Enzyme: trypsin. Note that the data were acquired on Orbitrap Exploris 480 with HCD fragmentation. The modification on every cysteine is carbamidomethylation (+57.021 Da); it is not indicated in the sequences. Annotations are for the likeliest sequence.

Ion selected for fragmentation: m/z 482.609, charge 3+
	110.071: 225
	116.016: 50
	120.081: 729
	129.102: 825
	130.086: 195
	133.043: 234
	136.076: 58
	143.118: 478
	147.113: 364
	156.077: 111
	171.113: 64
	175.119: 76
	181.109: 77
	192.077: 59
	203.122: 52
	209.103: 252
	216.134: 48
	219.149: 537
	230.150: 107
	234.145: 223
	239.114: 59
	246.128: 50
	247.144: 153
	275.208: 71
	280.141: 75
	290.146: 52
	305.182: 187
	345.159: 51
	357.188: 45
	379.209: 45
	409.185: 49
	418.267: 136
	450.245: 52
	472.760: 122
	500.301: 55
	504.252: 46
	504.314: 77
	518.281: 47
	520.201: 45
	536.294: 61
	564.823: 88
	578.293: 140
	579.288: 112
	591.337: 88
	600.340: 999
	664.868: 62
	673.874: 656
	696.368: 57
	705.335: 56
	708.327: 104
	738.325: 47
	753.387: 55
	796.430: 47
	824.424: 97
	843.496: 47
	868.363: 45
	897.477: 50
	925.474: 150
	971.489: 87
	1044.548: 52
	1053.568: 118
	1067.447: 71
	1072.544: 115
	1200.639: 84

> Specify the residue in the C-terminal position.
Lysine (K)

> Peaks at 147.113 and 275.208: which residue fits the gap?
Between the peaks lies a gap of 128.095, matching lysine (K), for which the residue mass is 128.095.

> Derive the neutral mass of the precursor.
Computed: 1444.805 Da. Method: (m/z − 1.00728) × 3.

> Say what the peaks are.
147.11: y(1) +K; 275.21: y(2) +K; 504.31: y(5) +GAT; 843.50: y(8) +PIE; 500.30: y(9)^2 +R; 564.82: y(10)^2 +E; 600.34: y(11)^2 +A; 673.87: y(12)^2 +F; 247.14: b(2) +VF; 129.10: y(1)-H2O; 130.09: y(1)-NH3; 591.34: y(11)-H2O^2; 664.87: y(12)-H2O^2; 796.43: b(7)-NH3; 925.47: b(8)-NH3; 219.15: a(2); 230.15: internal TK; 357.19: internal AER; 120.08: imm(F)

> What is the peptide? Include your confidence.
{"VFAERPIEGATKK": "99%"}
Probable co-eluting peptide: GIAHAEECCLASK (3+, m/z 482.56): 171.11: b(2); 234.15: y(2); 305.18: y(3); 379.21: b(4); 418.27: y(4); 450.25: b(5); 579.29: b(6); 708.33: b(7); 738.33: y(6); 868.36: b(8); 1067.45: y(9)